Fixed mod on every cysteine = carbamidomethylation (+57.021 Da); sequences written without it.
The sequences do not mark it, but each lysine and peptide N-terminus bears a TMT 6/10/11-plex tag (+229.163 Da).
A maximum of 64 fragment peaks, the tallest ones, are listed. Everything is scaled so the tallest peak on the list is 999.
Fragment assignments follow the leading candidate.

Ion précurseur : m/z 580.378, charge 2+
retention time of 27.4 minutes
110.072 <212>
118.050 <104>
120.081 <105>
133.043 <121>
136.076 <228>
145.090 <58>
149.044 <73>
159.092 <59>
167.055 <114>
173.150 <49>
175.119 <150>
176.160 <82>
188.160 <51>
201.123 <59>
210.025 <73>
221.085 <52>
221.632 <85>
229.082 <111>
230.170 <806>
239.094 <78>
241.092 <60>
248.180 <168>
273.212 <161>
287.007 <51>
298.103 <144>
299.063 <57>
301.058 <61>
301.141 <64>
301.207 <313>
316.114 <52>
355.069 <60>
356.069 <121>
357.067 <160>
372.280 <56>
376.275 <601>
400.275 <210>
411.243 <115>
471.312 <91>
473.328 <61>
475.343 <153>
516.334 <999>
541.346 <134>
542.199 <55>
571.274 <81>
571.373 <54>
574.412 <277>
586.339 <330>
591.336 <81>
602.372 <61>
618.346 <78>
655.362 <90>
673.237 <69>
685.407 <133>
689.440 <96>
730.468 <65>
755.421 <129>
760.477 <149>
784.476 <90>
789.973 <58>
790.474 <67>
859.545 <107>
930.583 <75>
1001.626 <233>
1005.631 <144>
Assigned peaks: 376.275 y1 +K | 475.343 y2 +V | 574.412 y3 +V | 689.440 y4 +D | 760.477 y5 +A | 859.545 y6 +V | 301.207 b1 +A | 400.275 b2 +V | 471.312 b3 +A | 586.339 b4 +D | 685.407 b5 +V | 784.476 b6 +V | 273.212 a1 | 372.280 a2 | 571.373 prec-H2O^2 | 230.170 whole tag
Suggested sequence: AVADVVK
How sure: firm
Modified residues: only the fixed ones | Chemical formula: C47[13C]8H96N10[15N]2O14 | Calculated monoisotopic mass: 1158.7378 Da | Bonds covered: 6 of 6 | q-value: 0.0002 | Measured neutral mass: 1158.741 Da | Order not shown by the fragments: none

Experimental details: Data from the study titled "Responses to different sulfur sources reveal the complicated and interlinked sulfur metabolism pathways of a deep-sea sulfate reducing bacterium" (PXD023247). Source organism: Oceanidesulfovibrio marinus. Experimental condition: run type: fraction series; strain: CS1; material: cells. The digestion used trypsin. MS instrument: Q Exactive Plus | fragmentation: HCD.